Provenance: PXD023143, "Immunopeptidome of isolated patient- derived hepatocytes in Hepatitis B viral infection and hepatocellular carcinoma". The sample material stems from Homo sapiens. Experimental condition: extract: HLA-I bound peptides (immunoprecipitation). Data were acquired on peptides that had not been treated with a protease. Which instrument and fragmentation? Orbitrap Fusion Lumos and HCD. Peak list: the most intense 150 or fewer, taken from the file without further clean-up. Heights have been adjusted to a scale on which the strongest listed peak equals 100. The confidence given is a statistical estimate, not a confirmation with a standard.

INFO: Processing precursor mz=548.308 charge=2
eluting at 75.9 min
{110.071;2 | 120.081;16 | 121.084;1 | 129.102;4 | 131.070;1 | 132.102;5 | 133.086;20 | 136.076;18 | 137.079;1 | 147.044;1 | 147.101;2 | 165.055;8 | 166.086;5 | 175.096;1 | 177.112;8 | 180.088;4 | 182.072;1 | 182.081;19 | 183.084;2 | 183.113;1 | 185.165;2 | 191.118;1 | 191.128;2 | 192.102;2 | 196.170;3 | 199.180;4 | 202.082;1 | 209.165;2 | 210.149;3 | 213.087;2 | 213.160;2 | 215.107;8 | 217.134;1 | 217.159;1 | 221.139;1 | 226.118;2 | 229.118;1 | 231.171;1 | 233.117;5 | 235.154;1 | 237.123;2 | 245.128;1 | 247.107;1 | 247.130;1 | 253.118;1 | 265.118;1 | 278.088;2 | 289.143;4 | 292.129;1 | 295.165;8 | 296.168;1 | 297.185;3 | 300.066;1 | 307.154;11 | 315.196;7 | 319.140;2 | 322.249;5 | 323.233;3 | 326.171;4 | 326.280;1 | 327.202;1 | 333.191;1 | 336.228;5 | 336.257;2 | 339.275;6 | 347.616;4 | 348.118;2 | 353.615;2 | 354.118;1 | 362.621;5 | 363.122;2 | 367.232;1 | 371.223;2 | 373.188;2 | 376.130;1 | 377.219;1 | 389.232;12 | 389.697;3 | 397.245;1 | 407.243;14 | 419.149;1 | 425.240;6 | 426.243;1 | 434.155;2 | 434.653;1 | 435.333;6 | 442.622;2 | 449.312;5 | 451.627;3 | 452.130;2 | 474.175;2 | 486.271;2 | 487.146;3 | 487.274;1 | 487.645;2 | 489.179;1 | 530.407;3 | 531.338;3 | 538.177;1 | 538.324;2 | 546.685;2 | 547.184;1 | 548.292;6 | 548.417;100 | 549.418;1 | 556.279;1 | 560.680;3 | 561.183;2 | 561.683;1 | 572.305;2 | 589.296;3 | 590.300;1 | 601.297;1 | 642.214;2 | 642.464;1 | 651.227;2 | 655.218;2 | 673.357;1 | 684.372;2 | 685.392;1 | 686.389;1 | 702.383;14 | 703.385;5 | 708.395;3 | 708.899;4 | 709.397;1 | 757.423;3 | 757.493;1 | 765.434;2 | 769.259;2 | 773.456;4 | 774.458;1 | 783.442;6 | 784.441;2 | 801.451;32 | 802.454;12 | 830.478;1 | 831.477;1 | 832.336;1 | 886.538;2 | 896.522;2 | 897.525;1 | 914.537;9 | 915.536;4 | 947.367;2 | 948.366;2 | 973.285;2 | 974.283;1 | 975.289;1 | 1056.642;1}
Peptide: KTFPDLVIY, 0.99
Modified residues: none; Calculated monoisotopic mass: 1094.6012 Da; Explained intensity: 30%; Source protein: 2-5A-dependent ribonuclease (RNASEL, Q05823); Residues: 694-702
Fragment ions: 182.081 is y1 | 295.165 is y2 | 377.219 is b3 | 589.296 is b5 | 702.383 is b6 | 801.451 is b7 | 914.537 is b8 | 684.372 is b6-H2O | 783.442 is b7-H2O | 896.522 is b8-H2O | 773.456 is a7 | 886.538 is a8 | 326.171 is int PDL | 425.240 is int PDLV | 538.324 is int PDLVI | 120.081 is F immonium | 136.076 is Y immonium | 121.084 is F immonium isotope | 137.079 is Y immonium isotope | 183.084 is y1 isotope | 296.168 is y2 isotope | 426.243 is int PDLV isotope | 590.300 is b5 isotope | 703.385 is b6 isotope | 774.458 is a7 isotope | 784.441 is b7-H2O isotope | 802.454 is b7 isotope | 897.525 is b8-H2O isotope | 915.536 is b8 isotope